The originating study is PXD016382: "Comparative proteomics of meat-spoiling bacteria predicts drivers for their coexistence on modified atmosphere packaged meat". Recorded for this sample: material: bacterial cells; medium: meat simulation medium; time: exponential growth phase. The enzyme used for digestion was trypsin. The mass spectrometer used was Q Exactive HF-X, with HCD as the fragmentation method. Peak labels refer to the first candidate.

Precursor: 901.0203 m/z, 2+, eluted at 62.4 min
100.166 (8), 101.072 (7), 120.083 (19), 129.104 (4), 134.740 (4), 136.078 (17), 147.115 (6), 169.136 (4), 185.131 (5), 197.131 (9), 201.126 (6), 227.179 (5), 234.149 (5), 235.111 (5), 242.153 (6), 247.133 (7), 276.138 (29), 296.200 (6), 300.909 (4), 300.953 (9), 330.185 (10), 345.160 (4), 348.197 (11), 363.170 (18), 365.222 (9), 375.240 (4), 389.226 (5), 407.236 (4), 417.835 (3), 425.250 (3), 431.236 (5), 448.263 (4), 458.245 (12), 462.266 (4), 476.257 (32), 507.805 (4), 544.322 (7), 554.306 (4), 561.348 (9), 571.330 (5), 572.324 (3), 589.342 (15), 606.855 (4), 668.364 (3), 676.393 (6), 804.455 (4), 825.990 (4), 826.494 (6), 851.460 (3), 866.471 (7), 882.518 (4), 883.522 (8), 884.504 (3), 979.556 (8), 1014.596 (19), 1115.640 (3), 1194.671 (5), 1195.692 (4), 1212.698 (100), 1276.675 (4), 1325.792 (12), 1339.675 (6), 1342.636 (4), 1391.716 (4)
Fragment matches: 147.115 [y1], 234.149 [y2], 462.266 [y4], 676.393 [y6], 804.455 [y7], 1014.596 [y9], 507.805 [y9^2], 1115.640 [y10], 1212.698 [y11], 606.855 [y11^2], 1325.792 [y12], 201.126 [b2], 348.197 [b3], 476.257 [b4], 589.342 [b5], 884.504 [b8], 129.104 [y1-18], 1194.671 [y11-18], 1195.692 [y11-17], 330.185 [b3-18], 458.245 [b4-18], 571.330 [b5-18], 572.324 [b5-17], 979.556 [b9-18], 448.263 [a4], 561.348 [a5], 235.111 [internal SF], 242.153 [internal QL], 276.138 [internal FQ], 345.160 [internal SFQ-18], 363.170 [internal SFQ], 389.226 [internal FQL], 101.072 [Imm-Q], 120.083 [Imm-F]
Best hit: LSFQLPTPIQTLDISK (0.99)
Monoisotopic mass: 1800.0033 Da; Mass error: +12.6 ppm; Bonds covered: 12 of 15; Precursor neutral mass: 1800.026 Da; Residues the ladder does not order: L1-S2, T11-L12, D13-I14